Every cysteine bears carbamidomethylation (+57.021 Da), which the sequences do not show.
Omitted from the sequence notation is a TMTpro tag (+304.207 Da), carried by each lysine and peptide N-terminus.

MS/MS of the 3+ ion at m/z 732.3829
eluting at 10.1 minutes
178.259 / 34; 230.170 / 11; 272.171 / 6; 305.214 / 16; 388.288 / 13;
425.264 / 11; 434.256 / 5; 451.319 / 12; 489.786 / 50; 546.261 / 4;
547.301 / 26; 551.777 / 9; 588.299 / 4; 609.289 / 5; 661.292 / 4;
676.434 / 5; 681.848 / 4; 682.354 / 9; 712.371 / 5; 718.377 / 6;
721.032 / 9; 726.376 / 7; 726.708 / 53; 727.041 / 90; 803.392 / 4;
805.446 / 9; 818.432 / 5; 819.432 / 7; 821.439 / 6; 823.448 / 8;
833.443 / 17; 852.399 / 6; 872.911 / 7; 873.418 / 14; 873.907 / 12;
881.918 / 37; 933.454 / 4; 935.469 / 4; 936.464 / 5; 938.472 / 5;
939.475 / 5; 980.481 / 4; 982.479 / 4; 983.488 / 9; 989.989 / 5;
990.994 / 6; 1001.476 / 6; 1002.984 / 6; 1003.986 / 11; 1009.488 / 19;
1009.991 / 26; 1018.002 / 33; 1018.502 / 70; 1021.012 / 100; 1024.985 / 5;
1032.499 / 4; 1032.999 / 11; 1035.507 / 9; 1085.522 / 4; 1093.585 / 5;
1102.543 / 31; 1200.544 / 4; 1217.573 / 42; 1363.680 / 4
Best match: ERNEGPDDEQNRK
Confidence: firm
Modifications: only the fixed ones
Molecular formula: C77[13C]14H149N25[15N]4O33
Calculated mass: 2194.1224 Da
Error: +2.0 ppm
Bonds covered: 7 of 12
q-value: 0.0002
Source protein: Palmdelphin (Palmd, Q9JHU2)
Position in protein: 158-170
Precursor neutral mass: 2194.127 Da
Order not shown by the fragments: N3-E4, G5-D7, Q10-R12
Labelled peaks: 451.319 = y1 | 425.264 = y4^2 | 489.786 = y5^2 | 1093.585 = y6 | 547.301 = y6^2 | 681.848 = y9^2 | 803.392 = y11^2 | 434.256 = b1 | 833.443 = b4 | 1102.543 = b7 | 551.777 = b7^2 | 1217.573 = b8 | 609.289 = b8^2 | 872.911 = b12^2 | 1085.522 = b7-NH3 | 1200.544 = b8-NH3 | 805.446 = a4 | 726.376 = precursor-H2O^3 | 726.708 = precursor-NH3^3 | 305.214 = tag ion | 727.041 = precursor-NH3^3+i

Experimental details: The sample comes from Mus musculus. Experimental condition: material: heart. The digesting enzyme was trypsin. The instrument was Orbitrap Fusion Lumos, and the fragmentation method was HCD.